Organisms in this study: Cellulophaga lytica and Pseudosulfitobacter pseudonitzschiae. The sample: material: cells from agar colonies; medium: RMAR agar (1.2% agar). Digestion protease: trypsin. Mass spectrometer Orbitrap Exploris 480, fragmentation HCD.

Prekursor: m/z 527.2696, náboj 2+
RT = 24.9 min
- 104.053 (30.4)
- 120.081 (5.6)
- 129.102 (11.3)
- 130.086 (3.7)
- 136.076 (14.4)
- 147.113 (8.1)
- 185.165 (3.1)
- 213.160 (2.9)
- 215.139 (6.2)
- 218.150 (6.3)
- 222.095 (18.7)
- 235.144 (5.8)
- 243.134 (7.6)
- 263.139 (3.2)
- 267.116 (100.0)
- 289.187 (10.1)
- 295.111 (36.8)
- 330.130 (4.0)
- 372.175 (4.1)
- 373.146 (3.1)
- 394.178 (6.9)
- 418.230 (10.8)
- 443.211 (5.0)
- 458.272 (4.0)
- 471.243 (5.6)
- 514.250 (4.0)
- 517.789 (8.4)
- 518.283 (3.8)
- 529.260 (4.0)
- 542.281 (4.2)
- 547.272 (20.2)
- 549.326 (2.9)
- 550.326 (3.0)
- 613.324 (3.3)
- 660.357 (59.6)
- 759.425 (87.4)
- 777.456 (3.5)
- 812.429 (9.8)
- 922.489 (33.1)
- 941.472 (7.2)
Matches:
* MYVLEEAAK (prob. 99%)
PTMs: none
Calculated monoisotopic mass: 1052.5212 Da
Precursor mass error: +3.2 ppm
Explained intensity: 86%
Bond coverage: 8 of 8
Source protein: 3-oxoacid CoA-transferase, A subunit (Celly_1412, F0RHX5)
Protein positions: 141-149
Peak assignments: imm. M (104.053); y1-18 (129.102); y1-17 (130.086); imm. Y (136.076); y1 (147.113); int. VL-28 (185.165); int. VL (213.160); int. LE-28 (215.139); y2 (218.150); int. YV-28 (235.144); int. LE (243.134); int. YV (263.139); a2 (267.116); y3 (289.187); b2 (295.111); int. EEA (330.130); int. LEE (372.175); b3 (394.178); y4 (418.230); int. LEEA (443.211); int. VLEE (471.243); y5-18 (529.260); y5 (547.272); y6 (660.357); y7 (759.425); y8 (922.489)